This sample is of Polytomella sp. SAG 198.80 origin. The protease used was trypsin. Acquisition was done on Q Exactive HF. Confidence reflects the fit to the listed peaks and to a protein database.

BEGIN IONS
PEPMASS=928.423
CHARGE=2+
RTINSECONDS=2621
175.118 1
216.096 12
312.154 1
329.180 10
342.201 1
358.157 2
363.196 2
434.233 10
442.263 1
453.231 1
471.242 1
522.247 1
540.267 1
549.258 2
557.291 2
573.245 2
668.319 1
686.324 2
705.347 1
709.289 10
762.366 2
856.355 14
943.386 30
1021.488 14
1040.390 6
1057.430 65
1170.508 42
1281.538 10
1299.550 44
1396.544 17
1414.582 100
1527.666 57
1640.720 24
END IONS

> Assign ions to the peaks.
m/z 175.118: y1 +R
m/z 363.196: y3 +ST
m/z 434.233: y4 +A
m/z 549.258: y5 +D
m/z 709.289: y6 +C[Carbamidomethyl]
m/z 856.355: y7 +F
m/z 943.386: y8 +S
m/z 1057.430: y9 +N
m/z 1170.508: y10 +L
m/z 1299.550: y11 +E
m/z 1414.582: y12 +D
m/z 1527.666: y13 +L
m/z 216.096: b2 +SQ
m/z 329.180: b3 +L
m/z 442.263: b4 +L
m/z 557.291: b5 +D
m/z 686.324: b6 +E
m/z 1281.538: y11-18
m/z 312.154: b3-17
m/z 540.267: b5-17
m/z 668.319: b6-18
m/z 342.201: int(LLD)
m/z 358.157: int(LDE)
m/z 471.242: int(LLDE)

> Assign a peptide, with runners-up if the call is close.
SQLLDELNSFC[Carbamidomethyl]DASTR
Estimated confidence: 99%